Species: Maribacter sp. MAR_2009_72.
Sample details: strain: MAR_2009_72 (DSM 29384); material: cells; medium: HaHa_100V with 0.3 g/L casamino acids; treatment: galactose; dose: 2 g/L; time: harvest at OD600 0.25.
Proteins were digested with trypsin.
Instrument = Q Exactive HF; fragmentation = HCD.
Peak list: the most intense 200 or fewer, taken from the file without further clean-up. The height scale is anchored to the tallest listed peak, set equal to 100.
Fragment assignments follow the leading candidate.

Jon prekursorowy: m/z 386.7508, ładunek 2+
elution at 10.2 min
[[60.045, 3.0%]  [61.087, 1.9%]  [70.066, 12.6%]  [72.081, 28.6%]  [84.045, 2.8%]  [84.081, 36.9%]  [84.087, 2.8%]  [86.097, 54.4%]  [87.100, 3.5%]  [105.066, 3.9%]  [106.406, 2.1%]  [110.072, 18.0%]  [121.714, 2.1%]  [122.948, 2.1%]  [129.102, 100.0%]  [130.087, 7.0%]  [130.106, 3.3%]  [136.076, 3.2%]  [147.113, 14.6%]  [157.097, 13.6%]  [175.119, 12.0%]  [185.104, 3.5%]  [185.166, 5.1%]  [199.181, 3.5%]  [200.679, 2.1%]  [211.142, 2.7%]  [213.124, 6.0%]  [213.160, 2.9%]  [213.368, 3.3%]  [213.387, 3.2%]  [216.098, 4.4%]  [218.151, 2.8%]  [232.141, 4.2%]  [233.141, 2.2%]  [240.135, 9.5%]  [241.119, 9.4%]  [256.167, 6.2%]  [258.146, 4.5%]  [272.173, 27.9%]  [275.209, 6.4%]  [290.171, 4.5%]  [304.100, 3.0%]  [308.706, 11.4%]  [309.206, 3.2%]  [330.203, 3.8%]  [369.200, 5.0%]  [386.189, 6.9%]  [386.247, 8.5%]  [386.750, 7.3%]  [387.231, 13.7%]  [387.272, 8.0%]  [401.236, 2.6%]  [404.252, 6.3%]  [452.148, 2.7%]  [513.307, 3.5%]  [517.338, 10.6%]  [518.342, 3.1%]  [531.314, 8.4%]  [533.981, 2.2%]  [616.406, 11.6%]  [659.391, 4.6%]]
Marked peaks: y_1 = 147.113, y_2 = 275.209, y_3 = 404.252, y_4 = 517.338, y_5 = 616.406, y_5 2+ = 308.706, b_2 = 157.097, b_3 = 256.167, y_1-NH3 = 130.087, a_2 = 129.102, parent 2+ = 386.750, int. VI-CO = 185.166, int. VI = 213.160, int. EK-H2O = 240.135, int. EK = 258.146, V immonium = 72.081, E-H2O immonium = 84.045, K-NH3 immonium = 84.081, L/I immonium = 86.097, L/I immonium iso1 = 87.100, a_2 iso1 = 130.106, y_5 2+ iso1 = 309.206, y_4 iso1 = 518.342
Likeliest peptide: GVVIEKK (prob. 98%)
Chemical formula: C35H65N9O10 | Precursor error: +2.1 ppm | Matched intensity: 62% | Cleavages seen: 5 of 6 | Observed mass: 771.487 Da | Order not shown by the fragments: G1-V2